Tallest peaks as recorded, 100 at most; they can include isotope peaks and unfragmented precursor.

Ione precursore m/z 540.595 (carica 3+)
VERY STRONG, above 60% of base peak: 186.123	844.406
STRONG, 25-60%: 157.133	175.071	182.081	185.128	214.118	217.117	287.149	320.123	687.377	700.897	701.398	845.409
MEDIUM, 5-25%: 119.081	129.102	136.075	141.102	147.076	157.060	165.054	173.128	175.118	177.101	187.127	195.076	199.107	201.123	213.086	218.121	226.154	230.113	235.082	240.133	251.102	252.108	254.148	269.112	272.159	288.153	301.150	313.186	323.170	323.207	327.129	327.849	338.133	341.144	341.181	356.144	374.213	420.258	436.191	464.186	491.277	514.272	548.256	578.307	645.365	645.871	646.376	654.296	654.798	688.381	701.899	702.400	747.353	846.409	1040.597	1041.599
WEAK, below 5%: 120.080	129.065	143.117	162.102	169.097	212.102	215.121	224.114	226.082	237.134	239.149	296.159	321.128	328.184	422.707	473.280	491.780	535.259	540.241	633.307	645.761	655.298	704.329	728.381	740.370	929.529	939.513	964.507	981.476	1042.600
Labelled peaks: 175.118 y1 +R, 374.213 y4 +GAA, 473.280 y5 +V, 633.307 y6 +C(cam), 747.353 y7 +N, 844.406 y8 +P, 422.707 y8^2, 548.256 y10^2 +NH, 654.296 y12^2 +PD, 214.118 b2 +(cam)-GV, 313.186 b3 +V, 186.123 a2, 327.129 internal-PDN, 464.186 internal-PDNH, 187.127 a2 13C, 215.121 b2 13C, 654.798 y12^2 13C, 655.298 y12^2 13C2, 845.409 y8 13C, 846.409 y8 13C2
Candidates:
#1 (cam)-GVVPDNHPNC(cam)VGAAR 65%
Neutral mass: 1618.763 Da

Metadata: Protease used: trypsin. The fragmentation method was HCD.